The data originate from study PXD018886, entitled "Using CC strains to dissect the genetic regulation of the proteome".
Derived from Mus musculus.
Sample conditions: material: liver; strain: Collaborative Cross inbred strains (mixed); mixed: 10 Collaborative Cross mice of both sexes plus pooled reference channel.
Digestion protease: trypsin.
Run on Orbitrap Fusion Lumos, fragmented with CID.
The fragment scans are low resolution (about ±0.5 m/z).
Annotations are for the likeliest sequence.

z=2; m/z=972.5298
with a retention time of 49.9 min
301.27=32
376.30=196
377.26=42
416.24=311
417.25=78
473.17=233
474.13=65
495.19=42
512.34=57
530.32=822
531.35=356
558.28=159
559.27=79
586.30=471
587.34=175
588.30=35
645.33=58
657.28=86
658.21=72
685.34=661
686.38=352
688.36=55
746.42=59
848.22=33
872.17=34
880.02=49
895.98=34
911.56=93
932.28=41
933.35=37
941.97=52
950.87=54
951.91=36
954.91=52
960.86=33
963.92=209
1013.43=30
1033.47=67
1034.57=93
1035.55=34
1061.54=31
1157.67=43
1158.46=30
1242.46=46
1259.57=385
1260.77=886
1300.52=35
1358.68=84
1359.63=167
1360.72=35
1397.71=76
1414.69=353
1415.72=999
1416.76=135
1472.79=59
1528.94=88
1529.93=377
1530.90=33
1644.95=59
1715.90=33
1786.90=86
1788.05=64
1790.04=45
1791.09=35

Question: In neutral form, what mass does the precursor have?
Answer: 1943.045 Da, obtained as 2 × (m/z − 1.00728).

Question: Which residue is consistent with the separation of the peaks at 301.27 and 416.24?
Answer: The spacing of 114.97 matches aspartate (D), whose residue mass is 115.03.

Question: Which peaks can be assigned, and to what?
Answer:
mz,ion
376.30,y1
530.32,y3
645.33,y4
746.42,y5
1033.47,y7
1259.57,y9
1358.68,y10
1528.94,y12
301.27,b1
416.24,b2
586.30,b4
685.34,b5
911.56,b7
1414.69,b11
512.34,y3-H2O
558.28,a4
657.28,a5
473.17,b3 or y2
377.26,y1 M+1
417.25,b2 M+1
531.35,y3 M+1
587.34,b4 M+1
686.38,b5 M+1

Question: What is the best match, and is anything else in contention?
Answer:
  [TMT6plex]-ADGIVPETWTDGPK[TMT6plex] (firm)